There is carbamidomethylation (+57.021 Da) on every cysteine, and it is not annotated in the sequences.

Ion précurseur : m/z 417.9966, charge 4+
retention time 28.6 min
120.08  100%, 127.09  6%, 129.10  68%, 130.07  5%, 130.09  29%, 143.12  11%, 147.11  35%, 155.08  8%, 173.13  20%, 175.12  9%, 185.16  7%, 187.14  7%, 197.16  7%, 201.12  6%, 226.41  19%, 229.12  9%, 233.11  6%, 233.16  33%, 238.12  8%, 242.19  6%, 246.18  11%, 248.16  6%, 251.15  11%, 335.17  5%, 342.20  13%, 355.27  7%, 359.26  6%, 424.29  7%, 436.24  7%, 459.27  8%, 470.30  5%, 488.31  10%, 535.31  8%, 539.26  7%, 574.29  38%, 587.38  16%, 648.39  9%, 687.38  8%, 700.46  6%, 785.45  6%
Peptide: KLLSGGNTLHLVSTTK
ID confidence: 0.99
Formula: C73H129N21O23 | Matched intensity: 32% | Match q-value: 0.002 | Species: Homo sapiens | Residues whose order the peaks leave open: K1-L2, S4-L9, S13-T14
Assigned peaks:
- y(1), 147.11
- y(2), 248.16
- y(4), 436.24
- y(5), 535.31
- y(6), 648.39
- y(7), 785.45
- b(2), 242.19
- b(3), 355.27
- y(1)-18, 129.10
- y(1)-17, 130.09
- b(4)-18, 424.29

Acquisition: The sample was prepared from Homo sapiens. Recorded for this sample: material: Achilles tendon biopsy; clinical group: acute Achilles tendon rupture; method: C18 nanoLC, Q Exactive HF, data-dependent HCD. Digestion was done with trypsin. Fragmented using HCD.